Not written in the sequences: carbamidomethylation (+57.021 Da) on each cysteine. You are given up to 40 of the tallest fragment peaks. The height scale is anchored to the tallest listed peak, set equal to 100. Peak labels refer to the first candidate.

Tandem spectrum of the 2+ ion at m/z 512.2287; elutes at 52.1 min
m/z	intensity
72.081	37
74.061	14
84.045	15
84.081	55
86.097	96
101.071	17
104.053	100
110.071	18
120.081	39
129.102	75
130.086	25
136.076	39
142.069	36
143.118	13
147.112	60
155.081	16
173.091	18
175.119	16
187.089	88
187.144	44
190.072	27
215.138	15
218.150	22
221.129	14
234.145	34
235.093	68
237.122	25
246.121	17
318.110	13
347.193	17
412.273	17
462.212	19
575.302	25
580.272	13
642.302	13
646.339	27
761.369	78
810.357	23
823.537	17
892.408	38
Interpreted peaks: y1 147.112, y2 218.150, y3 347.193, y5 575.302, y6 646.339, y7 761.369, y8 892.408, y1-H2O 129.102, y1-NH3 130.086, a2 235.093, internal-MDA 318.110, imm E-H2O 84.045, imm K-NH3 84.081, imm L/I 86.097, imm M 104.053
Ranked matches:
- MMDAIDEAK (0.99)
PTMs: none
Elemental formula: C41H70N10O16S2
Monoisotopic mass: 1022.4413 Da
Precursor mass error: +1.5 ppm
Bonds covered: 7 of 8
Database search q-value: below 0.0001
Protein: Chorismate synthase (aroC, A0ABM5LY20)
Protein's organism: Bacillus atrophaeus

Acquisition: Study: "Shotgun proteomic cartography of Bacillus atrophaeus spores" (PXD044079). The sample derives from Bacillus atrophaeus ATCC 9372. Proteins were digested with trypsin. Which instrument? Q Exactive HF.